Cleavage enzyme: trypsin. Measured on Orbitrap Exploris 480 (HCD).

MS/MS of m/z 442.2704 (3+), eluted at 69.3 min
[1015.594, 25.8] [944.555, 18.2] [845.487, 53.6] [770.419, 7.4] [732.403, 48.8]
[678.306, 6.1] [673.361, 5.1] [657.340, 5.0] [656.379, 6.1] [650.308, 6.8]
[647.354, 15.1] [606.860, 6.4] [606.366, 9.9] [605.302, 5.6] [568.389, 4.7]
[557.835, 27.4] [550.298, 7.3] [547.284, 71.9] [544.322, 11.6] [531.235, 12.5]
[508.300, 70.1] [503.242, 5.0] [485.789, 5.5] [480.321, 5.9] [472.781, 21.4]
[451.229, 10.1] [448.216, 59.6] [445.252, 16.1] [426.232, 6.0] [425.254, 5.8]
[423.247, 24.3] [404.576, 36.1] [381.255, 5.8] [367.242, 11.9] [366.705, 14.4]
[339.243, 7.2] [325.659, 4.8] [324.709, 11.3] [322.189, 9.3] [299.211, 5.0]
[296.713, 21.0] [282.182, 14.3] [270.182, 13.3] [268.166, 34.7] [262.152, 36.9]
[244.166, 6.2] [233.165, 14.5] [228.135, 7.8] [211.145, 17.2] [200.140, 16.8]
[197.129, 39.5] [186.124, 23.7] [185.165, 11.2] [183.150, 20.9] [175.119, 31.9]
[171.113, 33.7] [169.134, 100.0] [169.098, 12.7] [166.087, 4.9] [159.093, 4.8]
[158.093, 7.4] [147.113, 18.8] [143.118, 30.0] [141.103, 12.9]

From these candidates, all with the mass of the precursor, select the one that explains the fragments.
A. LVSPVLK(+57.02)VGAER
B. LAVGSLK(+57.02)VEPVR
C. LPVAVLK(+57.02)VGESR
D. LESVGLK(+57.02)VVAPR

The answer is C, LPVAVLK(+57.02)VGESR.

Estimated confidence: highly likely, 90%
Assignments: int. PV-CO 169.13 | y5 547.28 | y9++ 508.30 | y4 448.22 | y7 845.49 | y6 732.40 | int. PV 197.13 | y2 262.15 | y11+++ 404.58 | int. PVA 268.17 | int. VA 171.11 | y1 175.12 | int. VA-CO 143.12 | y10++ 557.84 | y9 1015.59 | y7++ 423.25 | y8++ 472.78 | a2 183.15 | y8 944.56 | b2 211.15 | y6++ 366.71 | int. VAV 270.18 | y11++ 606.37 | y1-NH3 158.09 | b5 480.32 | b4 381.26 | int. LK(+57.02) 299.21